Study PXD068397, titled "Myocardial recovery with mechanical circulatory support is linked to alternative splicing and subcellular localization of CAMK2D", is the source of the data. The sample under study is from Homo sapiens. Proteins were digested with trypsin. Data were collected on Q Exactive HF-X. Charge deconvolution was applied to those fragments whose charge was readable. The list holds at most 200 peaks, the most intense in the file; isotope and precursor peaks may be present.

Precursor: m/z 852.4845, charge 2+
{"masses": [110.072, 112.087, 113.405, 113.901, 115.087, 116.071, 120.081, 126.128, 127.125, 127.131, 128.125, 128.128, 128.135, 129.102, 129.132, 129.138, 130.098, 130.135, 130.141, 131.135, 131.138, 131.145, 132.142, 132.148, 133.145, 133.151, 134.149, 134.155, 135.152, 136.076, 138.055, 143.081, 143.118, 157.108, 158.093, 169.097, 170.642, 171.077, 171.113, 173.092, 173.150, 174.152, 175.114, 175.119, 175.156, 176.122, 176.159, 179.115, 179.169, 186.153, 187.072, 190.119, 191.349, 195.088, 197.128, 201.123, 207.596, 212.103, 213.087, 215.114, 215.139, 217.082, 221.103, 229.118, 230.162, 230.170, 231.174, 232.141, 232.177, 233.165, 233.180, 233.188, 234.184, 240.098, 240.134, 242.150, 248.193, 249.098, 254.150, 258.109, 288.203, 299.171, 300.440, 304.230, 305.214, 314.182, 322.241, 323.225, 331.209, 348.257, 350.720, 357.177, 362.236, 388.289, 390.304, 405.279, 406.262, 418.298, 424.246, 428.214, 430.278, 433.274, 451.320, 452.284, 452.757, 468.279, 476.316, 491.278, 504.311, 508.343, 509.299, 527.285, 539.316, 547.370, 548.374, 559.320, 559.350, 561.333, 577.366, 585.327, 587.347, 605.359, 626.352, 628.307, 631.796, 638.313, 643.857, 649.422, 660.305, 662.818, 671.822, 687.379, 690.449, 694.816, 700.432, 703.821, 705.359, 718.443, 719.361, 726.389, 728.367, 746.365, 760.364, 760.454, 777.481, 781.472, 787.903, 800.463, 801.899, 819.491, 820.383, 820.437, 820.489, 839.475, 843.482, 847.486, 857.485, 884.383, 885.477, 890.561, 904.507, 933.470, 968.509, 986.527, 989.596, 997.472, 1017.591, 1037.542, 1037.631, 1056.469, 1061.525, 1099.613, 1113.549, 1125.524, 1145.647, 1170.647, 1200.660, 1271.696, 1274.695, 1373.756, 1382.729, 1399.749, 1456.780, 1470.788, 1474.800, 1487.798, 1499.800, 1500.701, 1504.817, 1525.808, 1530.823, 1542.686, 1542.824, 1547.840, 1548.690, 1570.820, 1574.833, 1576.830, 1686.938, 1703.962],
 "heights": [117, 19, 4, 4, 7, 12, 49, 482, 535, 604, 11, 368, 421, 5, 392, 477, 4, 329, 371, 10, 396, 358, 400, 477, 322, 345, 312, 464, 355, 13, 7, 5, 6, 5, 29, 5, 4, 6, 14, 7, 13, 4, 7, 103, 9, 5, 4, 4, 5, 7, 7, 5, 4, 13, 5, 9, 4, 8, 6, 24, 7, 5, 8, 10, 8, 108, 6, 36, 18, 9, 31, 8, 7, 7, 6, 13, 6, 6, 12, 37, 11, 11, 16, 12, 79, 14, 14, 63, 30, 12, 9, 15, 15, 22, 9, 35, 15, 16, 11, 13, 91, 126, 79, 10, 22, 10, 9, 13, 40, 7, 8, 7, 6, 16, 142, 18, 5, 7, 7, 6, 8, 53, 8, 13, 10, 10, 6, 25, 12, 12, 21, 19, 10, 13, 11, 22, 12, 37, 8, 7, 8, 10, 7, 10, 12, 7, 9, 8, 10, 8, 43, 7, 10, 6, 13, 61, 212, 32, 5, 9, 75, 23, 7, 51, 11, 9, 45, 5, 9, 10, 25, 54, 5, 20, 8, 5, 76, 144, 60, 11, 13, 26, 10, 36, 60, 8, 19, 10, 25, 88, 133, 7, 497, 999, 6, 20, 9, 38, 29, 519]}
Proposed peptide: [TMTpro]-QATLEGLQEVVGR
Conf.: 0.99
Alternatives: none found
Mods: a TMTpro tag on the N-terminus
Formula: C67[13C]7H127N19[15N]2O24
Mass error: +0.4 ppm
Matched intensity: 72%
Backbone bonds with an ion: 12 of 12
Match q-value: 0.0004
Protein: EMILIN-1 (EMILIN1, Q9Y6C2)
Protein positions: 529-541
Precursor neutral mass: 1702.954 Da
Order taken from the database: none
Ions assigned:
112.087	R-NH3 immonium
126.128	reporter
127.125	reporter
127.131	reporter
128.125	reporter
128.128	reporter
128.135	reporter
129.132	reporter
129.138	reporter
130.135	reporter
130.141	reporter
131.135	reporter
131.138	reporter
131.145	reporter
132.142	reporter
132.148	reporter
133.145	reporter
133.151	reporter
134.149	reporter
134.155	reporter
135.152	reporter
157.108	y1-H2O
158.093	y1-NH3
175.119	y1
176.122	y1 M+1
215.114	y2-NH3
232.141	y2
299.171	int. GLQ
305.214	tag ion
314.182	y3-NH3
331.209	y3
357.177	int. QEV
405.279	a1
428.214	int. EGLQ
430.278	y4
433.274	b1
476.316	a2
504.311	b2
559.320	y5
577.366	a3
587.347	b3-H2O
605.359	b3
687.379	y6
690.449	a4
700.432	b4-H2O
718.443	b4
800.463	y7
819.491	a5
839.475	y8-H2O
843.482	parent-H2O^2+
847.486	b5
857.485	y8
904.507	b6
968.509	y9-H2O
986.527	y9
989.596	a7
1017.591	b7
1099.613	y10
1145.647	b8
1200.660	y11
1271.696	y12
1274.695	b9
1373.756	b10
1703.962	parent